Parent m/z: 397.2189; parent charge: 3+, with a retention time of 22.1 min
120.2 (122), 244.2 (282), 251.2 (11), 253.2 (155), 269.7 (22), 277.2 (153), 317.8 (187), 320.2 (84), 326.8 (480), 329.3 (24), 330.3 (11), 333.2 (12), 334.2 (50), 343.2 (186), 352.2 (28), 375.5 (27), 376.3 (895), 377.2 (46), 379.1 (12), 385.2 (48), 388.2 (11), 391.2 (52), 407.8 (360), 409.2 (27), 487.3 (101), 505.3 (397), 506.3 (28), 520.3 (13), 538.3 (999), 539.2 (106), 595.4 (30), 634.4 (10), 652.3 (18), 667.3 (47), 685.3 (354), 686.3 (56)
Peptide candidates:
1. HLTGEFEK[+229.1629] (confident, 99%)
Mods: a TMT 6/10/11-plex tag on K8
Formula: C51[13C]4H85N12[15N]O16
Matched intensity: 82%
Bonds covered: 6 of 7
Protein's organism: Homo sapiens
Residues the ladder does not order: H1-L2
Assigned peaks:
120.2  Imm-F
251.2  b2
253.2  y2^2+
269.7  b5^2+
326.8  y3^2+
343.2  b6^2+
352.2  b3
376.3  y1
377.2  y1 isotope
407.8  b7^2+
409.2  b4
487.3  y2-H2O
505.3  y2
506.3  y2 isotope
538.3  b5
539.2  b5 isotope
652.3  y3
667.3  b6-H2O
685.3  b6
686.3  b6 isotope

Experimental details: The sample under study is from Homo sapiens. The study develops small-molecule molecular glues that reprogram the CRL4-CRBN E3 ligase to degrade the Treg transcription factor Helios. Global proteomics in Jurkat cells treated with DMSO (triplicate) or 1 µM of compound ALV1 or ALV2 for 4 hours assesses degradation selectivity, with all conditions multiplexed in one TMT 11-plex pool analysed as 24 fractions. Recorded for this sample: run type: fraction series; strain: Jurkat; material: cells; health: T-cell acute lymphoblastic leukemia cell line; time: 4 hours; tmt channels: vehicle (DMSO) x3, ALV1 1 µM, ALV2 1 µM; fraction: 5. The digesting enzyme was trypsin. Acquired on Orbitrap Fusion Lumos with CID. Fragments were measured at unit resolution, so match them within 0.5 m/z.